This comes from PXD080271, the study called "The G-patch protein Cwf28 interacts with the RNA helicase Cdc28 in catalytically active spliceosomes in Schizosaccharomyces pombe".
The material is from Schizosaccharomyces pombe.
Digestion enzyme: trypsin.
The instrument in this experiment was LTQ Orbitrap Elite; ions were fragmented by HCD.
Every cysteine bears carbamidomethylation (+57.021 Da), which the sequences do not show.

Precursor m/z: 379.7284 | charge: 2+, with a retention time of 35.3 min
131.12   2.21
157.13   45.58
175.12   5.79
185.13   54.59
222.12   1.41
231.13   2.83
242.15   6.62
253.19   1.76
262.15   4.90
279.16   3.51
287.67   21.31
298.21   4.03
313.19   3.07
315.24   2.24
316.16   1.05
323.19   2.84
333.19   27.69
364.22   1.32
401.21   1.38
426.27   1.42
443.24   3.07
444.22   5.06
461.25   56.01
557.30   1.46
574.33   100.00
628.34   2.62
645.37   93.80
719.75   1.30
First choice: IALQASR
Conf.: 0.99
Not ruled out: -
Mods: none | Elemental formula: C32H59N11O10 | Calculated mass: 757.4446 Da | Matched intensity: 98% | Cleavages seen: 6 of 6 | Protein: Peptidyl-prolyl cis-trans isomerase cyp8 (cyp8, Q09928) | Protein positions: 196-202 | Precursor neutral mass: 757.442 Da | Residues whose order the peaks leave open: none
Fragment matches:
157.13	a2
175.12	y1
185.13	b2
222.12	y4-H2O(2+)
231.13	y4(2+)
242.15	internal-LQ
262.15	y2
279.16	y5-NH3(2+)
287.67	y5(2+)
298.21	b3
313.19	internal-ALQ
316.16	y3-NH3
323.19	y6(2+)
333.19	y3
426.27	b4
443.24	y4-H2O
444.22	y4-NH3
461.25	y4
557.30	y5-NH3
574.33	y5
628.34	y6-NH3
645.37	y6